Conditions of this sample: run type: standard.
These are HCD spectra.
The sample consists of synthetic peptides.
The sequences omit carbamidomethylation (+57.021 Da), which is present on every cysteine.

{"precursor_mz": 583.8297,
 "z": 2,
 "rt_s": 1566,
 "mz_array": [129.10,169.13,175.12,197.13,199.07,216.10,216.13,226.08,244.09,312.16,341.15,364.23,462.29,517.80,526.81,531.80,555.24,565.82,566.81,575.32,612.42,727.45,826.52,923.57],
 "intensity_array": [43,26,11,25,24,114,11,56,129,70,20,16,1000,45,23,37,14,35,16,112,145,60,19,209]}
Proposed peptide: NEPVDPVKLR, probability 0.99
Modified residues: none; Theoretical neutral mass: 1165.6455 Da; Precursor error: -0.6 ppm; Matched intensity: 93%; Bond coverage: 6 of 9; Neutral mass: 1165.645 Da; Order taken from the database: P6-L9
Annotated peaks: y1 175.12; y5 612.42; y6 727.45; y6 2+ 364.23; y7 826.52; y8 923.57; y8 2+ 462.29; y9 2+ 526.81; b2 244.09; b3 341.15; b5 555.24; y9-H2O 2+ 517.80; b2-H2O 226.08; a2 216.10; p-NH3 2+ 575.32; internal-PV-CO 169.13; internal-PV 197.13; internal-PVD 312.16